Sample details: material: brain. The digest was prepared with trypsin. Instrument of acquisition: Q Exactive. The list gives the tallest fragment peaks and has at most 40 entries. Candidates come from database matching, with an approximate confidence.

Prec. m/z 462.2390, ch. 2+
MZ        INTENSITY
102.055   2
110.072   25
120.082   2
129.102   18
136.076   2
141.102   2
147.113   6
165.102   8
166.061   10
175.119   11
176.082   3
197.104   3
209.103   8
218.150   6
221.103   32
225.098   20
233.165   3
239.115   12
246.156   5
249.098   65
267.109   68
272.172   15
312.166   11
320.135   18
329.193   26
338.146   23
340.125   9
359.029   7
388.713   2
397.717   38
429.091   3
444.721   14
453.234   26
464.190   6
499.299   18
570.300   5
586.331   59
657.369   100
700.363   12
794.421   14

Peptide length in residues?
9 residues long.

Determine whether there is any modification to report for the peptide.
Nope.

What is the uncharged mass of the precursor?
In daltons, 922.463, from (m/z − 1.00728) × 2.

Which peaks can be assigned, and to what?
ion	m/z
a1	102.055
immonium H	110.072
y1	175.119
int. HA	209.103
a2	239.115
b2-H2O	249.098
b2	267.109
y3-NH3	312.166
b3-H2O	320.135
y3	329.193
b3	338.146
y8-H2O^2+	388.713
y8^2+	397.717
precursor-H2O^2+	453.234
b5-H2O	464.190
y5	499.299
y6	586.331
y7	657.369
y8	794.421

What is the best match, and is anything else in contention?
EHASGLPGR
Reliability: 99%